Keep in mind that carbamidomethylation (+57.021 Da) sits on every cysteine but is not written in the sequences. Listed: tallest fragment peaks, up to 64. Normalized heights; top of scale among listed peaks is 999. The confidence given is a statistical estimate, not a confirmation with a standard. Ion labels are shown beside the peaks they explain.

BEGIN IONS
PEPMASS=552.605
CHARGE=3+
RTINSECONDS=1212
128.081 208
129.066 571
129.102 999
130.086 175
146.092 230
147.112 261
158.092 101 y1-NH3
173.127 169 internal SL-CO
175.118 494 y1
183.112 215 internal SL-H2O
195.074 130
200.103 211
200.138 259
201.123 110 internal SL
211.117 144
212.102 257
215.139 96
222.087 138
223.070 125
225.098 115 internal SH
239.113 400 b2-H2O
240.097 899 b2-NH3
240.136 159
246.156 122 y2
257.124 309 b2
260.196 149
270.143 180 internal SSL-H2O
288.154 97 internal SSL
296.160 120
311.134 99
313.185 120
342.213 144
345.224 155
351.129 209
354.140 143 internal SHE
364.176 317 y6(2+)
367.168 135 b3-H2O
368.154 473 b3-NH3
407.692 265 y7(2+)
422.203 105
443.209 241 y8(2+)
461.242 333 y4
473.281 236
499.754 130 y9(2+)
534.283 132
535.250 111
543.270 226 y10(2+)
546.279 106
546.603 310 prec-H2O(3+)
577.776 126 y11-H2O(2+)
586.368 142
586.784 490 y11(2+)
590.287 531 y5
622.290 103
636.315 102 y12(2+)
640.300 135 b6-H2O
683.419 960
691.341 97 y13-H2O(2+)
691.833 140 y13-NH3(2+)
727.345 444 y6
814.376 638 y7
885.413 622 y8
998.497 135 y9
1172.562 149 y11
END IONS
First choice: QQQVSSLASHENTAR - 0.99
Chemical formula: C66H110N24O26; Monoisotopic mass: 1654.8023 Da; Explained intensity: 58%; Bonds covered: 12 of 14; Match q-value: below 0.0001; Organism: Mus musculus

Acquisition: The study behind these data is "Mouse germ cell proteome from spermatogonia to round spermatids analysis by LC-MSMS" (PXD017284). Organism(s): Mus musculus. Sample conditions: material: male germ cells; fraction: fraction 1. The proteins underwent trypsin digestion. Tandem mass spectra were obtained on Q Exactive HF by means of HCD fragmentation.